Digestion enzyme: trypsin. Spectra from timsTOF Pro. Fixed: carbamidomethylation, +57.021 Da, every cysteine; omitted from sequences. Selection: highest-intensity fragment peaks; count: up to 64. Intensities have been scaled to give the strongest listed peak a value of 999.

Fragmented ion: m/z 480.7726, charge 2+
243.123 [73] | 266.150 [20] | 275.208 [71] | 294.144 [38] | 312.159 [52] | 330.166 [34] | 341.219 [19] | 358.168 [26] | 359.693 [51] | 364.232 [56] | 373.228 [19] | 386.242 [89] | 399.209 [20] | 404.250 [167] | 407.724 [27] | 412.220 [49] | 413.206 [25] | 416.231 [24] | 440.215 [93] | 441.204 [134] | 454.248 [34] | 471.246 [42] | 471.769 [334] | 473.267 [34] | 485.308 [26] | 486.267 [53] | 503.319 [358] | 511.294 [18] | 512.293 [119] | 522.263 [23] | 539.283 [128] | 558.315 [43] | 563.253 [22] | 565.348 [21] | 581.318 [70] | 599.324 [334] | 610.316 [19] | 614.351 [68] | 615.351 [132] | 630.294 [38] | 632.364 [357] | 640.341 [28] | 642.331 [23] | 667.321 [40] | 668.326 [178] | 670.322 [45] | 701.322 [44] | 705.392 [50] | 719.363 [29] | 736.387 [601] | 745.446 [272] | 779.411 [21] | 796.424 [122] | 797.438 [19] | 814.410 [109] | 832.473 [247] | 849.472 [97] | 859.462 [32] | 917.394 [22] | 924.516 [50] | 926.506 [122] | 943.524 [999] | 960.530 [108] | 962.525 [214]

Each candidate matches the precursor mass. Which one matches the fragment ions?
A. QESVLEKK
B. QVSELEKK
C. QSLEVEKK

Option C: QSLEVEKK.

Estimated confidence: 0.99
Assigned peaks: y2 (275.208), y3 (404.250), y4 (503.319), y5 (632.364), y6 (745.446), y6++ (373.228), y7 (832.473), b7++ (407.724), y3-H2O (386.242), y4-H2O (485.308), y5-H2O (614.351), b3-NH3 (312.159), b4-H2O (440.215), b4-NH3 (441.204), b5-H2O (539.283), b6-H2O (668.326), b7-H2O (796.424), b7-NH3++ (399.209), precursor-H2O++ (471.769), SLE internal (330.166), LEVE internal (471.246)